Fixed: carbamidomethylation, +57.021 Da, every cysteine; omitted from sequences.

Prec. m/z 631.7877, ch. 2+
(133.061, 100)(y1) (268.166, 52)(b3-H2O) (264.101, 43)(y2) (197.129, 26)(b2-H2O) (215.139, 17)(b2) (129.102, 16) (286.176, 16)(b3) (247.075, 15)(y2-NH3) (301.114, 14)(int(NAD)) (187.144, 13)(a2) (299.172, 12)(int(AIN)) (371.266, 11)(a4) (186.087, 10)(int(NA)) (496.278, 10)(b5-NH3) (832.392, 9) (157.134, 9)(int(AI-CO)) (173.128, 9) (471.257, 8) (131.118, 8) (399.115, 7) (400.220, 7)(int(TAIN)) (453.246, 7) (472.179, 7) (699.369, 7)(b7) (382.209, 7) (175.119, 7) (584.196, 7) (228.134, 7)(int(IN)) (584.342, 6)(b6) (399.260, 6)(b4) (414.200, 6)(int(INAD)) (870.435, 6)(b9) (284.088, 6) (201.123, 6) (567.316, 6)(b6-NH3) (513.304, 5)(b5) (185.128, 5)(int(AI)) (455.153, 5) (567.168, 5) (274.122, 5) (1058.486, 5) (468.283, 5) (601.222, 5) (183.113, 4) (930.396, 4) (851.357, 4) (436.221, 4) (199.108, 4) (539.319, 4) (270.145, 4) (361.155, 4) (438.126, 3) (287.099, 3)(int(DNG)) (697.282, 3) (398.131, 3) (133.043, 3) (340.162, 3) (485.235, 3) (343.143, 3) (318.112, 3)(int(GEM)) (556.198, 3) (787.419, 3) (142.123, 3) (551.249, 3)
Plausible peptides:
1. LTAINADNGEMN: 99%
Theoretical neutral mass: 1261.5609 Da
Error: -0.0 ppm
Share of listed intensity explained: 68%
Bonds covered: 9 of 11
Organism: Caenorhabditis elegans
Measured neutral mass: 1261.561 Da
Peptide ends: one end was not made by the enzyme
Stretches of unproven order: L1-T2, N8-G9

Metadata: Origin (species): Caenorhabditis elegans. Experimental condition: strain: syp-4::ha(ie29); gfp::cosa-1(meIs8); genotype: HA-tagged SYP-4, GFP-tagged COSA-1; material: meiotic nuclei from germline; time: young adult (48 hours after L1); medium: peptone-enriched nematode growth medium with E. coli OP50; treatment: bait: anti-HA antibody (SYP-4::HA); extract: anti-HA immunoprecipitation, in-gel digestion. The peptides result from digestion with chymotrypsin.